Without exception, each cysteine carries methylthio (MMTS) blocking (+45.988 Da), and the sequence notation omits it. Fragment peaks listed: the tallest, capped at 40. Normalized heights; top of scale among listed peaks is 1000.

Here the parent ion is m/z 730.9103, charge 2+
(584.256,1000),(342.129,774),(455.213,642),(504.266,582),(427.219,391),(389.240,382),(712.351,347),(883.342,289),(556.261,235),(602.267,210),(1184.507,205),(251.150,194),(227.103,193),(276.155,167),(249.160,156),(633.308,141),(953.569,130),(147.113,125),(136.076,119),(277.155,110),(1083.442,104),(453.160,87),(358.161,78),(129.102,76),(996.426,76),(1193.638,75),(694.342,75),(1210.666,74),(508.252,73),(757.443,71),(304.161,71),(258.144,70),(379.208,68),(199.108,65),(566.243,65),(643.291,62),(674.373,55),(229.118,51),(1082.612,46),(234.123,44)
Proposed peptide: LHQEPVPTDLALK
Chance of being right: 0.90
Elemental formula: C66H109N17O20 | Calculated monoisotopic mass: 1459.8035 Da | Backbone bonds with an ion: 6 of 12 | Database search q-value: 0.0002 | From protein: FYVE and coiled-coil domain-containing protein 1 (Fyco1, D3Z9D2) | Protein positions: 377-389 | Neutral mass: 1459.806 Da | Stretches of unproven order: P5-V6, P7-L12
Explained peaks:
m/z 129.102: y1-H2O
m/z 147.113: y1
m/z 251.150: b2
m/z 379.208: b3
m/z 508.252: b4
m/z 674.373: y12²⁺
m/z 757.443: y7
m/z 953.569: y9
m/z 1082.612: y10
m/z 1193.638: y11-NH3
m/z 1210.666: y11

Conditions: The sample was taken from Rattus norvegicus. Experimental condition: strain: BXH6 recombinant inbred; material: liver; genotype: wild type. The sample was digested using trypsin. Instrument: Orbitrap Exploris 480; fragmentation: HCD.